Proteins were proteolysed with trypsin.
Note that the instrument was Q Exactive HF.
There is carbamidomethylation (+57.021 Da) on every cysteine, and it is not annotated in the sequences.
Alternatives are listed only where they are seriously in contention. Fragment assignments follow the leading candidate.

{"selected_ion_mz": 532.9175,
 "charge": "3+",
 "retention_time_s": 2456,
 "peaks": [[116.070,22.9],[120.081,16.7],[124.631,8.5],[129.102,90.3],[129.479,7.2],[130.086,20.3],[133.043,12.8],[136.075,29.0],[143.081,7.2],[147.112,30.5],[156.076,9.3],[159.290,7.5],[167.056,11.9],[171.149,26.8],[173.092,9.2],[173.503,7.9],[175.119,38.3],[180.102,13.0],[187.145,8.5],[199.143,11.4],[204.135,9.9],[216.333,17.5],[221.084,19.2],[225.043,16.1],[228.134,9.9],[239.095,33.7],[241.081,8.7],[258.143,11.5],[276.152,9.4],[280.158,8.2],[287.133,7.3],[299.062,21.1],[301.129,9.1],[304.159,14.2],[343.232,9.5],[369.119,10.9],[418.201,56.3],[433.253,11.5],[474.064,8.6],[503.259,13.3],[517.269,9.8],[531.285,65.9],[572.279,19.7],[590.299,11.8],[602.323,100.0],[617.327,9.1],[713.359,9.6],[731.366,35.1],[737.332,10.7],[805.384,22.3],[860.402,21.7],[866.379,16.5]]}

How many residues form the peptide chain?
Its length is 13 residues.

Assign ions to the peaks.
y(1) (175.119) | y(2) (304.159) | y(3) (418.201) | y(4) (531.285) | y(5) (602.323) | y(6) (731.366) | y(7) (860.402) | b(3) (343.232) | b(4) (503.259) | b(5) (590.299) | b(6) (737.332) | b(7) (866.379) | y(2)-NH3 (287.133) | y(6)-H2O (713.359) | b(5)-H2O (572.279) | internal IN (228.134) | imm. C(cam) (133.043)

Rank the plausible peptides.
{"KTLCSM[Oxidation]EEAINER": "confident, 99%"}

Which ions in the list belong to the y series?
y1, y2, y3, y4, y5, y6 and y7.

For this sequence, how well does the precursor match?
Referenced to the computed m/z of 532.9167, the error is +1.5 ppm.